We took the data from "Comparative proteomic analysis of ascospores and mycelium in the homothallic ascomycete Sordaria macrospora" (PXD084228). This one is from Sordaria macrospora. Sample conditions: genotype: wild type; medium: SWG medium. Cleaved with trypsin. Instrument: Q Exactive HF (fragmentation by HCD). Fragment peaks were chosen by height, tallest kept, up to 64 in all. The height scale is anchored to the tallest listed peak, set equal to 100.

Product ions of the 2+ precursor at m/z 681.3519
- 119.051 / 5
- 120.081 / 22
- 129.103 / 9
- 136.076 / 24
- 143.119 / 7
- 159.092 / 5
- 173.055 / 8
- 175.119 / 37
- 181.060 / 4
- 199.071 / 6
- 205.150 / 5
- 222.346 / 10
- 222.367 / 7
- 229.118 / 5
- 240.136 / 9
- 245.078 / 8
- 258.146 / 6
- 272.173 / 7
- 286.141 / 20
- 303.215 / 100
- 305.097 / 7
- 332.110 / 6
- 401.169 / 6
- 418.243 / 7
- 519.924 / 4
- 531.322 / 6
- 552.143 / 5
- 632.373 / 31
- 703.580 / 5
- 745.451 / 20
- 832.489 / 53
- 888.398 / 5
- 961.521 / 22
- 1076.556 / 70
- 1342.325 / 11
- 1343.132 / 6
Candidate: DGIDESLTLDKR (99%)
Modified residues: none
Precursor error: +4.3 ppm
Bonds covered: 10 of 11
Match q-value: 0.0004
Source protein: Aminopeptidase (SMACR_00380, A0A8S8ZP02)
Residues: 609-620
Taxon: Sordaria macrospora
Measured neutral mass: 1360.689 Da
Order taken from the database: D1-G2
Fragment assignments:
- 119.051 / 5 "none"
- 120.081 / 22 "none"
- 129.103 / 9 "none"
- 136.076 / 24 "none"
- 143.119 / 7 "none"
- 159.092 / 5 "none"
- 173.055 / 8 "b(2)"
- 175.119 / 37 "y(1)"
- 181.060 / 4 "none"
- 199.071 / 6 "none"
- 205.150 / 5 "none"
- 222.346 / 10 "none"
- 222.367 / 7 "none"
- 229.118 / 5 "int. ID"
- 240.136 / 9 "none"
- 245.078 / 8 "int. DE"
- 258.146 / 6 "a(3)"
- 272.173 / 7 "none"
- 286.141 / 20 "b(3)"
- 303.215 / 100 "y(2)"
- 305.097 / 7 "none"
- 332.110 / 6 "int. DES"
- 401.169 / 6 "b(4)"
- 418.243 / 7 "y(3)"
- 519.924 / 4 "none"
- 531.322 / 6 "y(4)"
- 552.143 / 5 "none"
- 632.373 / 31 "y(5)"
- 703.580 / 5 "none"
- 745.451 / 20 "y(6)"
- 832.489 / 53 "y(7)"
- 888.398 / 5 "none"
- 961.521 / 22 "y(8)"
- 1076.556 / 70 "y(9)"
- 1342.325 / 11 "none"
- 1343.132 / 6 "none"